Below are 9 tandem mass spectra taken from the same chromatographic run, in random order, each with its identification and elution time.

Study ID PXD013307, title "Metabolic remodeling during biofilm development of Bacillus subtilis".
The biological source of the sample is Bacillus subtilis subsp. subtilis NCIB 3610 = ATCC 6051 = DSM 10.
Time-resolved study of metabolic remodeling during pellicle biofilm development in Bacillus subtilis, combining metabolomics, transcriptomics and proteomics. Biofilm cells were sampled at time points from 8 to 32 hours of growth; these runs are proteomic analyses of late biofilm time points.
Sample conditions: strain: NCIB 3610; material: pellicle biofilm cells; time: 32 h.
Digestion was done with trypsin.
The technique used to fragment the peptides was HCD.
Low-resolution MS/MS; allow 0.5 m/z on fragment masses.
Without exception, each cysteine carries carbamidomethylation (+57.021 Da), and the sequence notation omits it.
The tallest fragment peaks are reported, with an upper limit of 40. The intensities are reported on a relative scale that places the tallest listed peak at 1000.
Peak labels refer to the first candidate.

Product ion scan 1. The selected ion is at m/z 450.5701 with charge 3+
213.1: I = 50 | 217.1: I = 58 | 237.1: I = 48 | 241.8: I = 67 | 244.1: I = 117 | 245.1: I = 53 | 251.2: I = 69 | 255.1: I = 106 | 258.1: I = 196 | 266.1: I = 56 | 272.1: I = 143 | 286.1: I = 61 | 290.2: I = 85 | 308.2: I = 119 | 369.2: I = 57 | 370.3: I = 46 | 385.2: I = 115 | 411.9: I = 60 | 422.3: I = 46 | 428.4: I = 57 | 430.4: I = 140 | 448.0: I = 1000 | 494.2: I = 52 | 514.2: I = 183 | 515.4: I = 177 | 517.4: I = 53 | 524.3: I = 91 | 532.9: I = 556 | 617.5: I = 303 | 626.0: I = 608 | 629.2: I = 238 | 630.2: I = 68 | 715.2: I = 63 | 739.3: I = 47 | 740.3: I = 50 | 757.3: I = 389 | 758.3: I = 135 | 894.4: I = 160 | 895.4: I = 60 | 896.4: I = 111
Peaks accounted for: y2-17 at 255.1 | a2 at 258.1 | y2 at 272.1 | b2 at 286.1 | y3 at 385.2 | y7^2 at 448.0 | y4 at 514.2 | y9^2 at 532.9 | y10^2 at 626.0 | y5 at 629.2 | y5 isotope at 630.2 | y6-18 at 739.3 | y6-17 at 740.3 | y6 at 757.3 | y6 isotope at 758.3 | y7 at 894.4 | y7 isotope at 895.4
Best hit: VWGIHQDELPR
Certainty: 0.99
RT: 34.6 min

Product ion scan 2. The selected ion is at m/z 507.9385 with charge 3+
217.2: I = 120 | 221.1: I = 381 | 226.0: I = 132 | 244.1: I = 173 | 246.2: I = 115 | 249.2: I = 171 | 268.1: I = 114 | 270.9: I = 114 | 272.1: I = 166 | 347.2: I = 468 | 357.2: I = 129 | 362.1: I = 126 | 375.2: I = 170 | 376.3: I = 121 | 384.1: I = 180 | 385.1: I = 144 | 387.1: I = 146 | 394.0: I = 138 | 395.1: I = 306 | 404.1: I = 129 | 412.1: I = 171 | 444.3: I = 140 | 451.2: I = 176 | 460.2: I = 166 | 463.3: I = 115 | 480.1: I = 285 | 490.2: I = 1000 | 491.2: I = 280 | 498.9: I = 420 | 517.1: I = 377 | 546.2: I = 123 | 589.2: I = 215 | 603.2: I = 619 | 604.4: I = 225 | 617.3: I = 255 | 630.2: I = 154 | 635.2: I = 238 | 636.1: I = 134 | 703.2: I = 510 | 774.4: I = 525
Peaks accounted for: a2 at 221.1 | b2 at 249.2 | y3 at 347.2 | b3-18 at 362.1 | y8^2 at 444.3 | y4 at 460.2 | y9^2 at 480.1 | b5-18 at 546.2 | y5 at 589.2 | b6-18 at 617.3 | b6 at 635.2 | y6 at 703.2 | y7 at 774.4
Best hit: TFMLAAIANELAEK
Certainty: 0.99
RT: 61.5 min

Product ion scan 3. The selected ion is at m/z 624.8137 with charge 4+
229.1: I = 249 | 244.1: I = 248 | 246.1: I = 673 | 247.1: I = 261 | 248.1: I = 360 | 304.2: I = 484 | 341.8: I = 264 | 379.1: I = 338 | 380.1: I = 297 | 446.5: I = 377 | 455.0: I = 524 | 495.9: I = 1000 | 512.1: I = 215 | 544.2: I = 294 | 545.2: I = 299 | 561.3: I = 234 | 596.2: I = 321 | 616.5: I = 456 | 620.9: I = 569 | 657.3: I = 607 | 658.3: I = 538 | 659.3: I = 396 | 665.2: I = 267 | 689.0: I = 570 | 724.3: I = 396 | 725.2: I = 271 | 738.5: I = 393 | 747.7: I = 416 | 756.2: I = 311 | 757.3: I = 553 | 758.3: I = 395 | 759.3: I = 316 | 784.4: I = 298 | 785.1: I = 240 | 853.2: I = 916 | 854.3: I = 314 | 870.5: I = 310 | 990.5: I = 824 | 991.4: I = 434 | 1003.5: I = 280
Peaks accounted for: a2 at 229.1 | y2 at 304.2 | b8^2 at 455.0 | y7^2 at 495.9 | b10^2 at 561.3 | y4 at 596.2 | y15^3 at 657.3 | b6 at 665.2 | y5 at 724.3 | y11^2 at 738.5 | y18^3 at 747.7 | y6 at 853.2 | y6 isotope at 854.3 | y7 at 990.5 | y7 isotope at 991.4 | b9-18 at 1003.5
Best hit: KQGLTHQDIVSWIHEQYEER
Certainty: 0.99
RT: 40.7 min

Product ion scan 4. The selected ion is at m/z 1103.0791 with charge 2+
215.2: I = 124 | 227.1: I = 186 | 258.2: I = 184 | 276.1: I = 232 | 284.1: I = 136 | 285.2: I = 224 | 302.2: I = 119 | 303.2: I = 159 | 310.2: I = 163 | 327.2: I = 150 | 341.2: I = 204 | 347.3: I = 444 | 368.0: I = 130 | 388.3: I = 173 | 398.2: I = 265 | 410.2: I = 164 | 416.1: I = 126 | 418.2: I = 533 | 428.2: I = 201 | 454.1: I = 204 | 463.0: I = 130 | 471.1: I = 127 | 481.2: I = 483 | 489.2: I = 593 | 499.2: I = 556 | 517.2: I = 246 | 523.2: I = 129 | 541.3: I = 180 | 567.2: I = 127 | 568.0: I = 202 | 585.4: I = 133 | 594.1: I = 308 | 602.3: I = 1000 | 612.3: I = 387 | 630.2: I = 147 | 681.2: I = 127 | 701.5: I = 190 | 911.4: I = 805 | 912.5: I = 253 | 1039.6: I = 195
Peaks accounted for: y2 at 276.1 | b4-18 at 285.2 | b4 at 303.2 | y3 at 347.3 | a5 at 388.3 | b5-18 at 398.2 | b5 at 416.1 | y4 at 418.2 | y5 at 489.2 | b6-18 at 499.2 | b6 at 517.2 | y11^2 at 594.1 | y6 at 602.3 | b7-18 at 612.3 | b7 at 630.2 | y7 at 701.5 | y9 at 911.4 | y9 isotope at 912.5 | y10 at 1039.6
Best hit: ASGSLTISGSSAM[+15.9949]QPLVLAAAEK
Certainty: 0.99
RT: 45.2 min

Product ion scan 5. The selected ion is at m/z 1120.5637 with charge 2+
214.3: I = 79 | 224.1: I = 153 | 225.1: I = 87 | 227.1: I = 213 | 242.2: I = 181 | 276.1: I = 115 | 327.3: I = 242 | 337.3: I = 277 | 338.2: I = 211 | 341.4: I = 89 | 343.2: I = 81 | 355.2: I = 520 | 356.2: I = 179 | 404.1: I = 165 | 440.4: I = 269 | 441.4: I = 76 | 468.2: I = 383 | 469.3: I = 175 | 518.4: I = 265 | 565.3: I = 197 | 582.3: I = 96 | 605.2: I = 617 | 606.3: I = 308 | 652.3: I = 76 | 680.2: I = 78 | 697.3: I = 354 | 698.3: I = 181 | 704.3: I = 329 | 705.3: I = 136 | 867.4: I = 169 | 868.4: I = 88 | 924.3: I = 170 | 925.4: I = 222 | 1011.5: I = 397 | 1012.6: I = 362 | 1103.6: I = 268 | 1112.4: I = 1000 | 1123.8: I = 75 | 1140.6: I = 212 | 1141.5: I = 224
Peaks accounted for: a2 at 214.3 | b2-18 at 224.1 | b2 at 242.2 | y2 at 276.1 | a3 at 327.3 | b3-18 at 337.3 | b3 at 355.2 | b3 isotope at 356.2 | y3 at 404.1 | a4 at 440.4 | b4 at 468.2 | b5-17 at 565.3 | b5 at 582.3 | y5 at 605.2 | y5 isotope at 606.3 | b6-17 at 680.2 | b6 at 697.3 | b6 isotope at 698.3 | y6 at 704.3 | y6 isotope at 705.3 | y7 at 867.4 | y8 at 924.3 | y9 at 1011.5 | prec-17^2 at 1112.4 | y10 at 1140.6
Best hit: KLILNDSTNTESGYVSNQTR
Certainty: 0.99
RT: 29.7 min

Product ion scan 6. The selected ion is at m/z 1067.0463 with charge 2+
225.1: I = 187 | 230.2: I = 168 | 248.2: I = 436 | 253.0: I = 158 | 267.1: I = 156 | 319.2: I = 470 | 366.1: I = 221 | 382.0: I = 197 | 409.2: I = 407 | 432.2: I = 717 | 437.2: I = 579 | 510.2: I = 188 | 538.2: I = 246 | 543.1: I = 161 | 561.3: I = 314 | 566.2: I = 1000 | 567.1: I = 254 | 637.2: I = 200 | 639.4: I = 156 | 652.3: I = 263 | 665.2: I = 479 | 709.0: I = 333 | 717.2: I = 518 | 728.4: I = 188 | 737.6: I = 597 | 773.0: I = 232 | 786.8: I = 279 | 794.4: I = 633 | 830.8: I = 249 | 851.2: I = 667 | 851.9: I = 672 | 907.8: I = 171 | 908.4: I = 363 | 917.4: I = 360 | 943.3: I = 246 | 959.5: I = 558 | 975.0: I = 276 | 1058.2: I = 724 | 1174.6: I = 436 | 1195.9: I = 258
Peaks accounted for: y2-18 at 230.2 | y2 at 248.2 | y3 at 319.2 | a4 at 409.2 | y4 at 432.2 | b4 at 437.2 | a5 or b10^2 at 538.2 | y5 at 561.3 | b5 at 566.2 | b5 isotope at 567.1 | a6 at 637.2 | b12^2 at 652.3 | b6 at 665.2 | b13^2 at 709.0 | y7 at 717.2 | b14^2 at 737.6 | b15^2 at 786.8 | b7 at 794.4 | b8 at 851.2 | y17^2 at 917.4 | y9 at 959.5 | y18^2 at 975.0 | prec-18^2 at 1058.2 | b11 at 1174.6 | y11 at 1195.9
Best hit: AIDHEVEGSHVEIGVELATK
Certainty: 0.99
RT: 35.5 min

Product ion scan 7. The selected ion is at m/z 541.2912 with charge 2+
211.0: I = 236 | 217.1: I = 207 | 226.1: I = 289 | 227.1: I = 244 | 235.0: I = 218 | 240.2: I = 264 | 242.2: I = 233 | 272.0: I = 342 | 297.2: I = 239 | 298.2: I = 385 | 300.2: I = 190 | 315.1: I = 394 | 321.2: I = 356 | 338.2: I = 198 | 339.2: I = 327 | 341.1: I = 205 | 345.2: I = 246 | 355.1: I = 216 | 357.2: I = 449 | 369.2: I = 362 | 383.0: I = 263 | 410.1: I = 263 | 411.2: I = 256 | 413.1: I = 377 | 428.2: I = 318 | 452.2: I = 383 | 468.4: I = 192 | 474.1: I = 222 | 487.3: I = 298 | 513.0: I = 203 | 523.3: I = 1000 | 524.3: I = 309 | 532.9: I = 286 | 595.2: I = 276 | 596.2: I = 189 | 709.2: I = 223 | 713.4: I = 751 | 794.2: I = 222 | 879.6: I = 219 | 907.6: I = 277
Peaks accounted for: b5^2 at 298.2 | a3 at 341.1 | y3 at 345.2 | y7^2 at 357.2 | b3 at 369.2 | y5 at 487.3 | b5 at 595.2 | y7 at 713.4 | b8 at 794.2 | b9 at 907.6
Best hit: [-17.0265]-QTRPEAAGLR
Certainty: 0.98
RT: 22.1 min

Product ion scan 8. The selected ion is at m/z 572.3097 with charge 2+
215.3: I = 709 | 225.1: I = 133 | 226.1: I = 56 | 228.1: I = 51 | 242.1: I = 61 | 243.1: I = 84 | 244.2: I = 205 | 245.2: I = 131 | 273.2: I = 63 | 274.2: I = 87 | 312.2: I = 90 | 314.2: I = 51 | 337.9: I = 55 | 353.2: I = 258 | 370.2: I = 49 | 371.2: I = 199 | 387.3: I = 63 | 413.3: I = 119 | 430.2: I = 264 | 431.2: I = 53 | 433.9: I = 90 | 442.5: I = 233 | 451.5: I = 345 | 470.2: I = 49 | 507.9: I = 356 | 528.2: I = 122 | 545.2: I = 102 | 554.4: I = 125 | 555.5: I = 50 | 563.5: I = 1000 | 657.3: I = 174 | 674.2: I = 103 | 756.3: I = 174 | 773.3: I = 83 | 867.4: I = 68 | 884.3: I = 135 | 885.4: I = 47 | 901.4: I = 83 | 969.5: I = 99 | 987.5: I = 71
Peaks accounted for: b2-18 at 225.1 | b2 at 243.1 | y4^2 at 273.2 | y2-17 at 314.2 | b3-18 at 353.2 | b3 at 371.2 | y6^2 at 387.3 | y3-17 at 413.3 | y3 at 430.2 | y3 isotope at 431.2 | y7^2 at 451.5 | b4 at 470.2 | y8^2 at 507.9 | y4-17 at 528.2 | y4 at 545.2 | prec-18^2 at 563.5 | y5-17 at 657.3 | y5 at 674.2 | y6-17 at 756.3 | y6 at 773.3 | y7-17 at 884.3 | y7-17 isotope at 885.4 | y7 at 901.4 | b8 at 969.5
Best hit: EIQVEDVRR
Certainty: 0.99
RT: 22.2 min

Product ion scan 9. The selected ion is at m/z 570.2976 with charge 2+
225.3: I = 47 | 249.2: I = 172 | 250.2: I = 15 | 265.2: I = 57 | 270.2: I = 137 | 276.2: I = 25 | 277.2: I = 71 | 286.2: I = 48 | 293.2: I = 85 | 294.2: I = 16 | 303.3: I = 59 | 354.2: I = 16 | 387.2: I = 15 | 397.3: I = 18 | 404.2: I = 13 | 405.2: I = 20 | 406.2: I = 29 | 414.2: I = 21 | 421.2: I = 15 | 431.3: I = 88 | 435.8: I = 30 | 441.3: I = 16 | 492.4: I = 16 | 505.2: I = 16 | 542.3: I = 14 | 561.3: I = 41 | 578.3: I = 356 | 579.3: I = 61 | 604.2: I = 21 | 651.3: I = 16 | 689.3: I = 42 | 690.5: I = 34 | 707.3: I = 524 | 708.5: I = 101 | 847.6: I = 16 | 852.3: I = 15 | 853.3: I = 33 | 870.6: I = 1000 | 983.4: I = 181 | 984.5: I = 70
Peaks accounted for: b3 at 270.2 | y2-17 at 286.2 | y2 at 303.3 | y3-17 at 414.2 | y3 at 431.3 | y6^2 at 435.8 | y4 at 578.3 | y4 isotope at 579.3 | y5-18 at 689.3 | y5 at 707.3 | y5 isotope at 708.5 | y6-17 at 853.3 | y6 at 870.6 | y7 at 983.4 | y7 isotope at 984.5
Best hit: GVIYEFQQR
Certainty: 0.99
RT: 33.7 min